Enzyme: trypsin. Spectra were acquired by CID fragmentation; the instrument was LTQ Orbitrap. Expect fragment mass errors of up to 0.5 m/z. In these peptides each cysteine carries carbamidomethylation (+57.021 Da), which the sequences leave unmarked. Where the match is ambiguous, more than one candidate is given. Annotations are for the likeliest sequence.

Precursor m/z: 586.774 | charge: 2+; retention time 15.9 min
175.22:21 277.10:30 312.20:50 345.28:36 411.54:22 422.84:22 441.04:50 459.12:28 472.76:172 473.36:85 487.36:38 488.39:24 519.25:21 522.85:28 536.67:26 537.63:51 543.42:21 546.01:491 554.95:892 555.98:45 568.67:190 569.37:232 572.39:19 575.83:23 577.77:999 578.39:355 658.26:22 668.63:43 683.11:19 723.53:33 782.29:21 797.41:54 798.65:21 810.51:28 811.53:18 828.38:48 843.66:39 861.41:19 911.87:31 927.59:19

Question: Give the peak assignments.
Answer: 175.22 y1 +R, 312.20 y2 +H, 554.95 y4 +NE, 797.41 y6 +EL, 472.76 y7^2 +M[Oxidation], 861.41 b7, 487.36 b4-18, 577.77 precursor-18^2, 555.98 y4 13C

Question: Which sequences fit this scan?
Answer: EVM[Oxidation]ELNEHR
Confidence: confident, 99%

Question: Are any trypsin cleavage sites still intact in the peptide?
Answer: None present.

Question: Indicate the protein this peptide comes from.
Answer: Phosphodiesterase (Tb09.160.3590, Q38F46), residues 562 to 570 (other genes whose proteins hold it: 1).

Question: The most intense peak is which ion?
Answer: Identity of m/z 577.77: precursor-18^2 - the whole peptide after loss of water.